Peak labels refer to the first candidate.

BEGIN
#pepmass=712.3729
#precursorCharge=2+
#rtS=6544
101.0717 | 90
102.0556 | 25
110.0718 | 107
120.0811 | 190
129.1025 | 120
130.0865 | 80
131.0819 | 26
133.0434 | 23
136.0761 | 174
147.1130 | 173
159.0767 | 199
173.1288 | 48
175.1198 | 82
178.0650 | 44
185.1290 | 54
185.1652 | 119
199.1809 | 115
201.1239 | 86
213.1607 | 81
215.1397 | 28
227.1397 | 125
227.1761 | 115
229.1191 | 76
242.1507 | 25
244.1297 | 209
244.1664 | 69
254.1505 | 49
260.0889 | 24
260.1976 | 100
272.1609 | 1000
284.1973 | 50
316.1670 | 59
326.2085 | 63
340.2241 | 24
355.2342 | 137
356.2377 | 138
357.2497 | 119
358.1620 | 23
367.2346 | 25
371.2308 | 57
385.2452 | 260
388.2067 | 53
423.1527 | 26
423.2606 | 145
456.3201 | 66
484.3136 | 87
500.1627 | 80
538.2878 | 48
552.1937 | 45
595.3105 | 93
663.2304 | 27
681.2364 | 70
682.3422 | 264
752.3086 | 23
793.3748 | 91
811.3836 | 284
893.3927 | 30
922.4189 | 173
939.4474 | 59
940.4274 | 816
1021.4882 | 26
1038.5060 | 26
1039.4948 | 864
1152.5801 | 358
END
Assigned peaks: 147.1130 y1 +K; 260.1976 y2 +I; 423.2606 y3 +Y; 538.2878 y4 +D; 595.3105 y5 +G; 682.3422 y6 +S; 811.3836 y7 +Q(deam); 940.4274 y8 +E; 1039.4948 y9 +V; 1152.5801 y10 +L; 159.0767 b2 +TG; 272.1609 b3 +L; 385.2452 b4 +L; 484.3136 b5 +V; 129.1025 y1-H2O; 130.0865 y1-NH3; 793.3748 y7-H2O; 922.4189 y8-H2O; 1021.4882 y9-H2O; 254.1505 b3-H2O; 367.2346 b4-H2O; 131.0819 a2; 244.1664 a3; 357.2497 a4; 456.3201 a5; 185.1652 LV-CO internal; 199.1809 LL-CO internal; 201.1239 VE-CO internal; 213.1607 LV internal; 227.1761 LL internal; 229.1191 VE internal; 260.0889 SGD internal; 284.1973 GLL internal; 358.1620 VEQ(deam) internal; 423.1527 SGDY internal; 102.0556 imm E; 136.0761 imm Y
Proposed sequence: TGLLVEQ(deam)SGDYIK
P(correct): 99%
Modified residues: deamidation on Q7
Molecular formula: C63H102N14O23
Theoretical neutral mass: 1422.7242 Da
Precursor error: +4.9 ppm
From protein: Mucin-5B (MUC5B, Q9HC84)
Residues the ladder does not order: T1-G2

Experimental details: Organism of origin: Homo sapiens. Conditions of this sample: material: stimulated saliva; extract: LysC and trypsin digest; method: nano-LC C18 reversed phase, Q Exactive HF, top12 DDA HCD. Proteins were cut into peptides with trypsin. Dissociation method: HCD.